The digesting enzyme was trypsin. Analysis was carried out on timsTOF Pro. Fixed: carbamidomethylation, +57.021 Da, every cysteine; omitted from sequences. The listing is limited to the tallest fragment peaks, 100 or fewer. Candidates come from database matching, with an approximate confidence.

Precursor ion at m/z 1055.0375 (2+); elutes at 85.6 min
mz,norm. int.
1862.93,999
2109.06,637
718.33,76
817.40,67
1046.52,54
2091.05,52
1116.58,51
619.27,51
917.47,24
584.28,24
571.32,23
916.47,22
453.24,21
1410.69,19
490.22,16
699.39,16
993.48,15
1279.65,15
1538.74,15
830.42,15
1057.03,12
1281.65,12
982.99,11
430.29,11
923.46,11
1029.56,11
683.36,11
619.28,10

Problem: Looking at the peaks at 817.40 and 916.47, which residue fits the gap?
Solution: The observed gap, 99.07, agrees with the residue mass of valine (V), 99.07.

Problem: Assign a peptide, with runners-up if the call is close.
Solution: FVPLNQMYSLVVVEDNNK
Probability: 99%
Could also be: none

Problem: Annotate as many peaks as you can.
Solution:
m/z 453.24: internal-PLNQ
m/z 490.22: y4
m/z 571.32: b5
m/z 584.28: internal-PLNQM
m/z 619.27: y5
m/z 699.39: b6
m/z 718.33: y6
m/z 817.40: y7
m/z 830.42: b7
m/z 916.47: y8
m/z 917.47: y8 iso1
m/z 923.46: y16-NH3 2+
m/z 993.48: b8
m/z 1029.56: y9
m/z 1046.52: precursor-NH3 2+
m/z 1116.58: y10
m/z 1279.65: y11
m/z 1410.69: y12
m/z 1538.74: y13
m/z 1862.93: y16
m/z 2109.06: precursor

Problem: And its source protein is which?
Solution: Alpha-2-macroglobulin-like protein 1 (LOC113078457, A0A6P6NC42, Carassius auratus), residues 153 to 170 (other genes whose proteins hold it: 2).

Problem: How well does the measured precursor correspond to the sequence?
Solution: Calculated m/z: 1055.0379; error: -0.4 ppm.

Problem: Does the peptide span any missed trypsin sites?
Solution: Zero.